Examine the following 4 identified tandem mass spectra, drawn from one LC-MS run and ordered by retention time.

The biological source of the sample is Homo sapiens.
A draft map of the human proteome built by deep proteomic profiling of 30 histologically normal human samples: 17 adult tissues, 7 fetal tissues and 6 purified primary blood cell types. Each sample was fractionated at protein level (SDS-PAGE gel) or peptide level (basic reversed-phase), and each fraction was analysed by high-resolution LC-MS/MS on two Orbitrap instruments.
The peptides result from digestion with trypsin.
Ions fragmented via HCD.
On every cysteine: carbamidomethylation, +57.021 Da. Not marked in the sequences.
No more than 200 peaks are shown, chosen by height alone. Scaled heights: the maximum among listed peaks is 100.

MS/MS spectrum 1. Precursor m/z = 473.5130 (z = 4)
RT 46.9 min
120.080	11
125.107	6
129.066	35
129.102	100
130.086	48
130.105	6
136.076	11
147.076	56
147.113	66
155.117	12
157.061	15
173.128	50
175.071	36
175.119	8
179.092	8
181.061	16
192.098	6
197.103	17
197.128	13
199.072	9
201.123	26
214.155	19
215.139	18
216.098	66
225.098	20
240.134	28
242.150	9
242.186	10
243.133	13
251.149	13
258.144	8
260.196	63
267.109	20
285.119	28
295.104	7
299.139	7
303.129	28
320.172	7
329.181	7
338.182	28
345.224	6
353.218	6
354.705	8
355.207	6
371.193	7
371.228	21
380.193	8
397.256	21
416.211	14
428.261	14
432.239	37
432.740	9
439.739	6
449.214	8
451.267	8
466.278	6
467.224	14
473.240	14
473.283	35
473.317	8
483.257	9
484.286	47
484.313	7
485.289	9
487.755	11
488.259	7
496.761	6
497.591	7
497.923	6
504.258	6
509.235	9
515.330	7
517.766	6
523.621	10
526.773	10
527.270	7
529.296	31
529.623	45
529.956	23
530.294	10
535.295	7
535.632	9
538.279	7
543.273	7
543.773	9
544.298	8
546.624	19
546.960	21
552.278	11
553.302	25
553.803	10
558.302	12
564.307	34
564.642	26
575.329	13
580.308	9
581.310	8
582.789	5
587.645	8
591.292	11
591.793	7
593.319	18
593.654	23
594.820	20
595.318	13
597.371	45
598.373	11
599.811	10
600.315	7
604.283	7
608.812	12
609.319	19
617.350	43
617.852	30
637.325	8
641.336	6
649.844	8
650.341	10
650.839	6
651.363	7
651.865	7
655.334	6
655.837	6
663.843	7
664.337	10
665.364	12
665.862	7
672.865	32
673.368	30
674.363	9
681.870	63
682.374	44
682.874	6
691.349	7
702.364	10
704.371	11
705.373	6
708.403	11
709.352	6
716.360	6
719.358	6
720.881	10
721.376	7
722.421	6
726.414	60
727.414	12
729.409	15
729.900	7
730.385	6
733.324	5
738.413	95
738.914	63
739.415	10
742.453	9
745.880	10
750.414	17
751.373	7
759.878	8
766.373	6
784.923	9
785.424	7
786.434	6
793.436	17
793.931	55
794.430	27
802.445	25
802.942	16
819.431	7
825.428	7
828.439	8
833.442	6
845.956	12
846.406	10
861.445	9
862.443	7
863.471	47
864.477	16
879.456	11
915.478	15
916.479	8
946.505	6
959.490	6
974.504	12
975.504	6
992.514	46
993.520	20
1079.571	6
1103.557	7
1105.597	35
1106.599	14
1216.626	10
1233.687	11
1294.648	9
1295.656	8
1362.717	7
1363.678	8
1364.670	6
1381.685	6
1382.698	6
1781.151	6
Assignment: LSSQIEKLEHEISHLK (confidence 0.99)
Matched intensity: 68%
Backbone bonds with an ion: 15 of 15
Neutral mass: 1890.023 Da
Order taken from the database: none
Fragment assignments: 129.102 -> y1-H2O | 130.086 -> y1-NH3 | 130.105 -> y1-H2O 13C | 147.076 -> int. SS-CO | 147.113 -> y1 | 157.061 -> int. SS-H2O | 173.128 -> a2 | 175.071 -> int. SS | 197.103 -> int. SH-CO | 201.123 -> b2 | 214.155 -> int. QI-CO | 215.139 -> int. IE-CO | 216.098 -> int. SQ | 225.098 -> int. SH | 240.134 -> int. EK-H2O | 242.150 -> int. QI | 242.186 -> y2-H2O | 243.133 -> int. IE | 251.149 -> int. HL | 258.144 -> int. EK | 260.196 -> y2 | 267.109 -> int. EH | 285.119 -> int. SSQ-H2O | 303.129 -> int. SSQ | 320.172 -> int. ISH-H2O | 329.181 -> int. SQI | 338.182 -> int. ISH | 353.218 -> int. IEK-H2O | 354.705 -> y6-H2O++ | 355.207 -> y6-H2O++ 13C | 371.193 -> int. QIE | 371.228 -> int. IEK | 380.193 -> int. LEH | 397.256 -> y3 | 416.211 -> b4 | 432.239 -> y7++ | 432.740 -> y7++ 13C | 451.267 -> int. ISHL | 466.278 -> y4-H2O | 467.224 -> int. HEIS | 484.286 -> y4 | 484.313 -> int. IEKL | 485.289 -> y4 13C | 487.755 -> y8-H2O++ | 488.259 -> y8-H2O++ 13C | 496.761 -> y8++ | 509.235 -> int. LEHE | 529.296 -> b5 | 535.295 -> y13+++ | 535.632 -> y13+++ 13C | 544.298 -> y9-H2O++ | 553.302 -> y9++ | 553.803 -> y9++ 13C | 564.307 -> y14+++ | 564.642 -> y14+++ 13C | 593.319 -> y15+++ | 593.654 -> y15+++ 13C | 597.371 -> y5 | 598.373 -> y5 13C | 617.350 -> y10++ | 617.852 -> y10++ 13C | 672.865 -> y11-H2O++ | 673.368 -> y11-H2O++ 13C | 681.870 -> y11++ | 682.374 -> y11++ 13C | 682.874 -> y11++ 13C2 | 704.371 -> b12++ | 708.403 -> y6-H2O | 726.414 -> y6 | 727.414 -> y6 13C | 729.409 -> y12-H2O++ | 729.900 -> y12-NH3++ | 738.413 -> y12++ | 738.914 -> y12++ 13C | 739.415 -> y12++ 13C2 | 793.436 -> y13-H2O++ | 793.931 -> y13-NH3++ | 794.430 -> y13-NH3++ 13C | 802.445 -> y13++ | 802.942 -> y13++ 13C | 845.956 -> y14++ | 863.471 -> y7 | 864.477 -> y7 13C | 974.504 -> y8-H2O | 975.504 -> y8-H2O 13C | 992.514 -> y8 | 993.520 -> y8 13C | 1105.597 -> y9 | 1106.599 -> y9 13C | 1233.687 -> y10

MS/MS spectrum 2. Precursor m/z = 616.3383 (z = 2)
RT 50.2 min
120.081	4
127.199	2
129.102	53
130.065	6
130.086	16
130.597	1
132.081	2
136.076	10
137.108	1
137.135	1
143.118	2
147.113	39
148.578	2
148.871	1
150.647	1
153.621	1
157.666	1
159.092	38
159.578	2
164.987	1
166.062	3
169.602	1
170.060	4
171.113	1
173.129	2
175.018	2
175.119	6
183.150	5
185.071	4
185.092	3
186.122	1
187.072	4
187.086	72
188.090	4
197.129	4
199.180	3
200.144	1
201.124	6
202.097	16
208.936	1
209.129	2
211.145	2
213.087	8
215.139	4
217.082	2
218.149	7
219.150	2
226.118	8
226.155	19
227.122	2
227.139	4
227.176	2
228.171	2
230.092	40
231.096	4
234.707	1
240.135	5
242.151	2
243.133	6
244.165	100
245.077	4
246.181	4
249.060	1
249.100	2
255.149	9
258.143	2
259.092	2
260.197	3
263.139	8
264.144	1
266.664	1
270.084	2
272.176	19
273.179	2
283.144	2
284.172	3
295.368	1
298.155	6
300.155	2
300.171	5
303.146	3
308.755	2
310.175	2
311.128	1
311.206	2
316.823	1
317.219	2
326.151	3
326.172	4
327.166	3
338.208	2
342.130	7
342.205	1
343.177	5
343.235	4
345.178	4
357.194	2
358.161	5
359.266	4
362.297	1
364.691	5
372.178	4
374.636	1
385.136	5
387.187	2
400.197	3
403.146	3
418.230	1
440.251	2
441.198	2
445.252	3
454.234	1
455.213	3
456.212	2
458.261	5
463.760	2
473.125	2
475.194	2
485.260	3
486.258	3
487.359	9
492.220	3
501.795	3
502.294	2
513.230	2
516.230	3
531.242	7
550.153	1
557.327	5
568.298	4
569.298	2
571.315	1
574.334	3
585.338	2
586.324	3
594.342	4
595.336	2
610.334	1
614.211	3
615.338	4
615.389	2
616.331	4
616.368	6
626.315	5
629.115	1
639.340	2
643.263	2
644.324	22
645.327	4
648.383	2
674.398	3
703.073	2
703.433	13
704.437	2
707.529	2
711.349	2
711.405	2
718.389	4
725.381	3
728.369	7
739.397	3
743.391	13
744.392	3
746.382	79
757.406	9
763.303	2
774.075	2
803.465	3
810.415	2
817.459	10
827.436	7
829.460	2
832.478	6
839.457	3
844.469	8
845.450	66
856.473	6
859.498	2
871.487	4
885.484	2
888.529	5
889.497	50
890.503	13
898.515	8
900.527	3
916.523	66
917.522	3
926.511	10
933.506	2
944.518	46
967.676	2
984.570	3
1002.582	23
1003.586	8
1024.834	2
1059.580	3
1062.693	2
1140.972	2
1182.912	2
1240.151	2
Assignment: (carb)-WLGESEKLVK (confidence 0.99)
Matched intensity: 28%
Backbone bonds with an ion: 8 of 9
Neutral mass: 1230.662 Da
Order taken from the database: S5-E6
Fragment assignments: 129.102 -> y1-H2O | 130.086 -> y1-NH3 | 147.113 -> y1 | 159.092 -> immonium W | 202.097 -> a1 | 228.171 -> y2-H2O | 230.092 -> b1 | 231.096 -> b1 13C | 246.181 -> y2 | 300.155 -> int. LGE | 327.166 -> int. SEK-H2O | 343.177 -> b2 | 345.178 -> int. SEK | 359.266 -> y3 | 387.187 -> int. LGES | 400.197 -> b3 | 403.146 -> int. GESE | 445.252 -> y8++ | 458.261 -> int. SEKL | 487.359 -> y4 | 501.795 -> y9++ | 502.294 -> y9++ 13C | 703.433 -> y6 | 704.437 -> y6 13C | 832.478 -> y7 | 871.487 -> y8-H2O | 889.497 -> y8 | 890.503 -> y8 13C | 984.570 -> y9-H2O | 1002.582 -> y9 | 1003.586 -> y9 13C

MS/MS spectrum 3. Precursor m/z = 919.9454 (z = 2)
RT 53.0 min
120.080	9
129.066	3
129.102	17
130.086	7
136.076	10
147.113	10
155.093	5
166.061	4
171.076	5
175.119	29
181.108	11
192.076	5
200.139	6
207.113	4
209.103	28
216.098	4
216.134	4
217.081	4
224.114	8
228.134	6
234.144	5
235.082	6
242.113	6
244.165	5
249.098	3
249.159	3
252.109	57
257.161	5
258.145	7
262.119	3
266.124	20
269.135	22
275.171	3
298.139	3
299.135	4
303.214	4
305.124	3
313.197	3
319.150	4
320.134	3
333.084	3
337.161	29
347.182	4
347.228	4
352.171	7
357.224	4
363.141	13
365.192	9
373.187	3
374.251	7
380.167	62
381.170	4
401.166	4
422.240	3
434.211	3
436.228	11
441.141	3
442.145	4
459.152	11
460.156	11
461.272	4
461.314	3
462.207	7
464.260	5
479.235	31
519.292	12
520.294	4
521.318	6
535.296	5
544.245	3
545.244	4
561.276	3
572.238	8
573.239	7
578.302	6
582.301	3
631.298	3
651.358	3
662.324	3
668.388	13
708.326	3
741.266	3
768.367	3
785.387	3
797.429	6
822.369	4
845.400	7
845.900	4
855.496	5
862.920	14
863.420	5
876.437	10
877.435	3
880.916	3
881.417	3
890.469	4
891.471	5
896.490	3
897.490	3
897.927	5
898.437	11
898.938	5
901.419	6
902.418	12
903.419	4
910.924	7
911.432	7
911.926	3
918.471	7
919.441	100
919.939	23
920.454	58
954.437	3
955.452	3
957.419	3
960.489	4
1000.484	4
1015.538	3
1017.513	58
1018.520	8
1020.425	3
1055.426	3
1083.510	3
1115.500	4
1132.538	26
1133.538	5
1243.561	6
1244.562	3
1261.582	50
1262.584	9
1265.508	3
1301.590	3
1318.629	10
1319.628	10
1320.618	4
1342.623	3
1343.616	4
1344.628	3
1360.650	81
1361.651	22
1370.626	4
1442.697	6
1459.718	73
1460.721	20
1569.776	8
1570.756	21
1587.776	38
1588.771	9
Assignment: (carb)-AHQVVEDGYEFFAKR (confidence 0.99)
Matched intensity: 55%
Backbone bonds with an ion: 14 of 14
Neutral mass: 1837.876 Da
Order taken from the database: none
Fragment assignments: 120.080 -> immonium F | 136.076 -> immonium Y | 175.119 -> y1 | 200.139 -> int. AK | 224.114 -> a2 | 228.134 -> int. QV | 252.109 -> b2 | 266.124 -> int. HQ | 303.214 -> y2 | 352.171 -> a3 | 357.224 -> y3-NH3 | 363.141 -> b3-NH3 | 365.192 -> int. HQV | 374.251 -> y3 | 380.167 -> b3 | 381.170 -> b3 13C | 401.166 -> int. VEDG | 462.207 -> b4-NH3 | 464.260 -> int. HQVV | 479.235 -> b4 | 521.318 -> y4 | 561.276 -> b5-NH3 | 578.302 -> b5 | 631.298 -> y10++ | 651.358 -> y5-NH3 | 668.388 -> y5 | 785.387 -> y13-H2O++ | 797.429 -> y6 | 822.369 -> b7 | 862.920 -> y14++ | 863.420 -> y14++ 13C | 919.939 -> p++ | 960.489 -> y7 | 1000.484 -> y8-NH3 | 1017.513 -> y8 | 1018.520 -> y8 13C | 1132.538 -> y9 | 1133.538 -> y9 13C | 1243.561 -> y10-H2O | 1244.562 -> y10-H2O 13C | 1261.582 -> y10 | 1262.584 -> y10 13C | 1343.616 -> y11-NH3 | 1344.628 -> y11-NH3 13C | 1360.650 -> y11 | 1361.651 -> y11 13C | 1442.697 -> y12-NH3 | 1459.718 -> y12 | 1460.721 -> y12 13C | 1569.776 -> y13-H2O | 1570.756 -> y13-NH3 | 1587.776 -> y13 | 1588.771 -> y13 13C

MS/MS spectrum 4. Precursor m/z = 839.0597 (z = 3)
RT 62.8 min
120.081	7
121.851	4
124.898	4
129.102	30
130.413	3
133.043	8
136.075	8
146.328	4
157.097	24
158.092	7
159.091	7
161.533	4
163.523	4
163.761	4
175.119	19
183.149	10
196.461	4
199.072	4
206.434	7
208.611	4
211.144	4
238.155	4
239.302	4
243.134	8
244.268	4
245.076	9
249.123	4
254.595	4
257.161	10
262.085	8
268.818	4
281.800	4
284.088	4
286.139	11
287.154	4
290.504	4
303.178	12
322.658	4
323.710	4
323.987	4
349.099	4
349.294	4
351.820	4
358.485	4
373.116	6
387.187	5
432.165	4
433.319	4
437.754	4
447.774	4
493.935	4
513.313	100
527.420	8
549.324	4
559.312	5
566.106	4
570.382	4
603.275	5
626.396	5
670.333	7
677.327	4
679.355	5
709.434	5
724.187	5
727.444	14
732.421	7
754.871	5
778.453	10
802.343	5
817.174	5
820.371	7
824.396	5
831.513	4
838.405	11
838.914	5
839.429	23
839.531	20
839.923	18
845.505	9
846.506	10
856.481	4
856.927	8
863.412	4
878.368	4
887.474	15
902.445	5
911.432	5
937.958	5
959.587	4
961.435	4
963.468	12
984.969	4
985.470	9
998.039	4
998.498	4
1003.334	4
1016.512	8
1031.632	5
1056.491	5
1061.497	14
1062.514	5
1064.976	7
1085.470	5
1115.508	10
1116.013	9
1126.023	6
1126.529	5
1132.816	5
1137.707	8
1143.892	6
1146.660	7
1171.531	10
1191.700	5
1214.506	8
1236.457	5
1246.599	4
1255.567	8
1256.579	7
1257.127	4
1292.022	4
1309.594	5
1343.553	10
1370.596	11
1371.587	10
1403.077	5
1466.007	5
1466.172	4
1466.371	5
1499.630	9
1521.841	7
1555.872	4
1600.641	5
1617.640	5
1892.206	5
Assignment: (carb)-LETCFLRYEDEECTLPIAGR (confidence 0.99)
Matched intensity: 45%
Backbone bonds with an ion: 15 of 19
Neutral mass: 2514.157 Da
Order taken from the database: L6-R7, Y8-E9, P16-I17, A18-G19
Fragment assignments: 120.081 -> immonium F | 129.102 -> a1 | 133.043 -> immonium C(cam) | 136.075 -> immonium Y | 157.097 -> b1 | 158.092 -> y1-NH3 | 175.119 -> y1 | 183.149 -> int. LP-CO | 211.144 -> int. LP | 245.076 -> int. ED | 257.161 -> y5++ | 262.085 -> int. TC | 286.139 -> b2 | 303.178 -> y3 | 387.187 -> b3 | 513.313 -> y5 | 626.396 -> y6 | 709.434 -> y7-H2O | 727.444 -> y7 | 887.474 -> y8 | 902.445 -> y15-H2O++ | 911.432 -> y15++ | 963.468 -> b7 | 984.969 -> y16++ | 985.470 -> y16++ 13C | 998.498 -> y9-H2O | 1016.512 -> y9 | 1056.491 -> y17-NH3++ | 1064.976 -> y17++ | 1115.508 -> y18++ | 1116.013 -> y18++ 13C | 1171.531 -> y19-NH3++ | 1255.567 -> b9 | 1256.579 -> b9 13C | 1370.596 -> b10 | 1371.587 -> b10 13C | 1499.630 -> b11